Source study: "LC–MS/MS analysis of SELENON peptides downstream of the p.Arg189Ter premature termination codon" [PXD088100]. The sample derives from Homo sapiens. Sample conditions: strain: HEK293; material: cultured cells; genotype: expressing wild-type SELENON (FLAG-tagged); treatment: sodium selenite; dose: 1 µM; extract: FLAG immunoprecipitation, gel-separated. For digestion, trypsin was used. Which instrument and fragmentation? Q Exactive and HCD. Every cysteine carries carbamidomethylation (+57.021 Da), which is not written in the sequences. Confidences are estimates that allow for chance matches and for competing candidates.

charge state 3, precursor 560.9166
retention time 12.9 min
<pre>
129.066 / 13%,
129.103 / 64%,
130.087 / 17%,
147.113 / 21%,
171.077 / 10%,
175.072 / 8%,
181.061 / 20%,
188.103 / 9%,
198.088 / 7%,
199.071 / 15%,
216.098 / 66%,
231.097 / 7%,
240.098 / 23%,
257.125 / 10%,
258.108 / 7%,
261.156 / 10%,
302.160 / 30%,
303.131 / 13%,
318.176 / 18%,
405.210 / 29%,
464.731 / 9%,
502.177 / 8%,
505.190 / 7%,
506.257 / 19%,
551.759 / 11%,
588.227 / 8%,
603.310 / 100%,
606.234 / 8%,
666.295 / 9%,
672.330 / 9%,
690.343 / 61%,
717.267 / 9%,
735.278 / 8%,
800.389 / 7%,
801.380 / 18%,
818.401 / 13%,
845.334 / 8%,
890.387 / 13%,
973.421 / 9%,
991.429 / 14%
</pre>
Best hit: SQSSDTEQQSPTSGGGK, firm, 99%
Chemical formula: C64H105N21O32; Precursor error: +2.7 ppm; Backbone bonds with an ion: 13 of 16; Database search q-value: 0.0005; Protein: Eukaryotic translation initiation factor 4B (EIF4B, P23588); Taxon: Homo sapiens; Residues whose order the peaks leave open: S1-Q2, S4-D5
Matched peaks:
603.310 y7
216.098 b2
129.103 y1-H2O
690.343 y8
302.160 y7++
405.210 y5
240.098 int(EQ-H2O)
147.113 y1
506.257 y6
318.176 y4
801.380 y9-NH3
130.087 y1-NH3
199.071 b2-NH3
818.401 y9
303.131 b3
257.125 int(QQ)
261.156 y3
188.103 a2
717.267 b7-H2O
464.731 y10-H2O++
672.330 y8-H2O
606.234 b6
735.278 b7
845.334 b8-H2O
588.227 b6-H2O
175.072 int(SS)
258.108 int(EQ)
800.389 y9-H2O
505.190 b5
198.088 b2-H2O
231.097 int(TE)